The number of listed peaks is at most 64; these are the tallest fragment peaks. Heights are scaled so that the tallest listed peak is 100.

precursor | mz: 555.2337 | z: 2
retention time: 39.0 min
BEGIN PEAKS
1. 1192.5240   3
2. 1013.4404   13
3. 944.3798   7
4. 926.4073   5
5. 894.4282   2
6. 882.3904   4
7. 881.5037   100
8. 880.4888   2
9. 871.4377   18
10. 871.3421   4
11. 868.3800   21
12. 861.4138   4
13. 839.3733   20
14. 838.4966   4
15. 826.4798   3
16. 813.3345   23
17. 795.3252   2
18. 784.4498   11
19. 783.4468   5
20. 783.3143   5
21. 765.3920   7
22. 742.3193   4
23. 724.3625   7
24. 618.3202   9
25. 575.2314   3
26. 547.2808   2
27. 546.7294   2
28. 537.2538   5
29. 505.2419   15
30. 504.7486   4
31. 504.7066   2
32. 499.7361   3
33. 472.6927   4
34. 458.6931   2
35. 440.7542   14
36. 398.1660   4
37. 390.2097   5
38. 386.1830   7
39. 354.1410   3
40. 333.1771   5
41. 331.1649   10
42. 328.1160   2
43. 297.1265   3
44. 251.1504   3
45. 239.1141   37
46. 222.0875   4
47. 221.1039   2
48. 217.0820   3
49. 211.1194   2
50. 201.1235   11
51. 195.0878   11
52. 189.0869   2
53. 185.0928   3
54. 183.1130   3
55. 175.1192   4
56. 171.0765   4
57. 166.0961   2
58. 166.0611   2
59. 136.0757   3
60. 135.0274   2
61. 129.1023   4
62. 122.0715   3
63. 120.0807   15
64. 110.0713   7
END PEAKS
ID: THDKDTDMF
Estimated confidence: high
Modified residues: none
Chemical formula: C46H68N12O18S
Mass error: +3.0 ppm
Matched intensity: 23%
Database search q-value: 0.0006
Protein: E3 ubiquitin-protein ligase pellino homolog 2 (PELI2, Q9HAT8)
Protein's organism: Homo sapiens
Measured neutral mass: 1108.453 Da
Fragment assignments:
239.1141  b2
813.3345  b7
120.0807  imm F
110.0713  imm H
944.3798  b8
871.3421  y7
398.1660  b7-H2O^2
472.6927  b8^2
297.1265  y2
354.1410  b3
221.1039  b2-H2O
795.3252  b7-H2O
504.7066  y8^2
211.1194  a2

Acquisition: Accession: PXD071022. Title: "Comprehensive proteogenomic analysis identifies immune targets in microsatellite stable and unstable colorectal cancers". Sample organism: Homo sapiens. Experimental condition: material: primary tumor tissue (colon); clinical group: colorectal adenocarcinoma; extract: HLA class I peptides (W6/32 immunoprecipitation). Prep note: protease digestion skipped. Spectra from Orbitrap Ascend.